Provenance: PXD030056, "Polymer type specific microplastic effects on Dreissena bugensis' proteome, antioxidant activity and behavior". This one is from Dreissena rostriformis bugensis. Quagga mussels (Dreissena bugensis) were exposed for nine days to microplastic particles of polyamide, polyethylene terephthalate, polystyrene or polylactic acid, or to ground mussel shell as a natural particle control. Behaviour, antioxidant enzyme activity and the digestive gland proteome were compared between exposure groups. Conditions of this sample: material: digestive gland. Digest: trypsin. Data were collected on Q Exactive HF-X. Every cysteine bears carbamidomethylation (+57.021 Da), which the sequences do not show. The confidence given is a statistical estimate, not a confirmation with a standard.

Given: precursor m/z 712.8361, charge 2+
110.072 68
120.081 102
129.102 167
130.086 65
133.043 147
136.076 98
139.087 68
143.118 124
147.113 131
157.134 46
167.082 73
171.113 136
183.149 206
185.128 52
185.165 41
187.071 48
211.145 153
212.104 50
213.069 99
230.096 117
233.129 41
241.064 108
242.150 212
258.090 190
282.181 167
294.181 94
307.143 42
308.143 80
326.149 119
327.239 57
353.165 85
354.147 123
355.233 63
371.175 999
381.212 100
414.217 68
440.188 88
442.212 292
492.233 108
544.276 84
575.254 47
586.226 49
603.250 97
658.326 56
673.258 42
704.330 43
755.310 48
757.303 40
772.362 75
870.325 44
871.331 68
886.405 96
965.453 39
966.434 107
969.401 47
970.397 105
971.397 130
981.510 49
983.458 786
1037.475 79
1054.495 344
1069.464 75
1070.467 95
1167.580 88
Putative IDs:
1. CPIAPNNNYSFK (very high)
PTMs: only the fixed ones | Chemical formula: C63H93N17O19S | Precursor mass error: +1.6 ppm | Matched intensity: 69% | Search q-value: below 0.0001
Assigned peaks: b3 (371.18), y8 (983.46), y9 (1054.50), b4 (442.21), internal PI-CO (183.15), b2 (258.09), y1-H2O (129.10), internal PIA (282.18), internal PI (211.15), a1 (133.04), y1 (147.11), a2 (230.10), y8++ (492.23), y8-NH3 (966.43), imm(F) (120.08), y3 (381.21), imm(Y) (136.08), internal PNNNY (603.25), y7 (886.41), y2 (294.18), y10 (1167.58), internal PNNN (440.19), b3-H2O (353.17), y4 (544.28), y9-NH3 (1037.48), y6 (772.36), a4 (414.22), y1-NH3 (130.09), y5 (658.33), internal IA (185.13), internal PN (212.10), internal IA-CO (157.13), y8-H2O (965.45)